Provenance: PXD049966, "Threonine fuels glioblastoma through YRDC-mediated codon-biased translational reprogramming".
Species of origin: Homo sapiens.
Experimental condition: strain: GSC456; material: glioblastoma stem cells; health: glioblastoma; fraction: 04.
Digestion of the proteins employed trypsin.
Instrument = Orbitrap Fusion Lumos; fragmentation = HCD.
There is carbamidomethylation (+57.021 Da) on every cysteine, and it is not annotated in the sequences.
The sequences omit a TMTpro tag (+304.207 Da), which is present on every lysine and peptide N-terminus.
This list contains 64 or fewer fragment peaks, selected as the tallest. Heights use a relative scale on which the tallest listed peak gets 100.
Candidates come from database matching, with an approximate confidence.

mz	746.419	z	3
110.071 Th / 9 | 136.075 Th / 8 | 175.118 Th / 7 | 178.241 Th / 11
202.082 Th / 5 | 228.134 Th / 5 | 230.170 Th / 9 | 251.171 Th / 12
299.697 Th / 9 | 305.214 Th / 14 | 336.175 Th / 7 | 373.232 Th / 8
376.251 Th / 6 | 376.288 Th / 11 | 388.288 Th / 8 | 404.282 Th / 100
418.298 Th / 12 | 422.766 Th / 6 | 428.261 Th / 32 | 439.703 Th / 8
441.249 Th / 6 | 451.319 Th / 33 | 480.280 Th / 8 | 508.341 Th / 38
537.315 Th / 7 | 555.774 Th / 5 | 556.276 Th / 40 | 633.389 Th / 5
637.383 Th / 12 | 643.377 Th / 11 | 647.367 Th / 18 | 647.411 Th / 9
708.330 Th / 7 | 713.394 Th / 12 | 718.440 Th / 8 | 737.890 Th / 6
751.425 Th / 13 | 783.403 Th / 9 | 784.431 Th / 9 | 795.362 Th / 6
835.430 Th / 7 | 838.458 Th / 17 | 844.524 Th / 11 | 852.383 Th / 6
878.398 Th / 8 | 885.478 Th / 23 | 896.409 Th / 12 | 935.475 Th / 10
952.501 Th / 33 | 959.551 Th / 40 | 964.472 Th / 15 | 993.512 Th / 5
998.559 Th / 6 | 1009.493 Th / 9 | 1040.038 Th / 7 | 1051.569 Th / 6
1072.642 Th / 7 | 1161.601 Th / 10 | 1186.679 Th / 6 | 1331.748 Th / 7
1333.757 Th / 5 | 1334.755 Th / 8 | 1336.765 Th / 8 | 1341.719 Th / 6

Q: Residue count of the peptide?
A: Residues: 15.

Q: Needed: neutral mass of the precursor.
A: Result 2236.235 Da; calc: (m/z − 1.00728) × 3.

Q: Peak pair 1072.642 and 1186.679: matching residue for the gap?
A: Difference 114.037, in line with asparagine (N) (residue mass 114.043).

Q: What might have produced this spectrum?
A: VPPFVDLNVNSNEGK
P(correct): 0.99
Next best: none close

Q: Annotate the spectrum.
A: y1 at 451.319, y2 at 508.341, y3 at 637.383, y4 at 751.425, y5 at 838.458, y6 at 952.501, y7 at 1051.569, b1 at 404.282, b5 at 844.524, b6 at 959.551, b7 at 1072.642, b8 at 1186.679, y6-NH3 at 935.475, y11-H2O 2+ at 737.890, a1 at 376.288, int. NS at 202.082, int. LN at 228.134, int. PPFV at 441.249, int. PPFVD at 556.276, cleaved tag at 305.214
Probable second peptide in the scan: ACGDSTLTQITAGLDPVGR (3+), giving y1 at 175.118, y4 at 428.261, b4 at 708.330, y7 at 713.394, y8 at 784.431, b5 at 795.362, y9 at 885.478, b6 at 896.409, y10 at 998.559, b7 at 1009.493